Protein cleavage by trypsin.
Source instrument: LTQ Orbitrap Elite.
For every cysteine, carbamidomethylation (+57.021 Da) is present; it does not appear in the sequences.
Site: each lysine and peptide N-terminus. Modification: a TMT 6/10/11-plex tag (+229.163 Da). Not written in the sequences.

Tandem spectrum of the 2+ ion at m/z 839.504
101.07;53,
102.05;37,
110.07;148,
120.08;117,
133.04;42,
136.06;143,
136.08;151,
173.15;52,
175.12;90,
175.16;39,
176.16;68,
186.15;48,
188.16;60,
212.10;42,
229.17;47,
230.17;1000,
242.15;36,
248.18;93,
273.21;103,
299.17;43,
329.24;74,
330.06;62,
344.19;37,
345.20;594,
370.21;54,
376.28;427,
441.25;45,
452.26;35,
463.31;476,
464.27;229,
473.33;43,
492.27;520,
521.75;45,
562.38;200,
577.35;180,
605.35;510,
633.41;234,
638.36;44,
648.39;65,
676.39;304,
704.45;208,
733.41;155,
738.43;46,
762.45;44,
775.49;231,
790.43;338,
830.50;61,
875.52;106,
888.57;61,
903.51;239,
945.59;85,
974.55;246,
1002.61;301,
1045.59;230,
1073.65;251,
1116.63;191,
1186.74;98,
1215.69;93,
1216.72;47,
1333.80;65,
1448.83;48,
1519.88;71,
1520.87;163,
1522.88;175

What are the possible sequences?
DFLAGGIAAAVSK
Certainty: 99%
Could also be: none

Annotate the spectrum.
y1 +K = 376.28; y2 +S = 463.31; y3 +V = 562.38; y4 +A = 633.41; y5 +A = 704.45; y6 +A = 775.49; y7 +I = 888.57; y8 +G = 945.59; y9 +G = 1002.61; y10 +A = 1073.65; y11 +L = 1186.74; y12 +F = 1333.80; b1 +D = 345.20; b2 +F = 492.27; b3 +L = 605.35; b4 +A = 676.39; b5 +G = 733.41; b6 +G = 790.43; b7 +I = 903.51; b8 +A = 974.55; b9 +A = 1045.59; b10 +A = 1116.63; b11 +V = 1215.69; a2 = 464.27; a3 = 577.35; a4 = 648.39; a7 = 875.52; parent-H2O^2 = 830.50; LAG internal = 242.15; LAGG internal = 299.17; immonium F = 120.08; whole tag = 230.17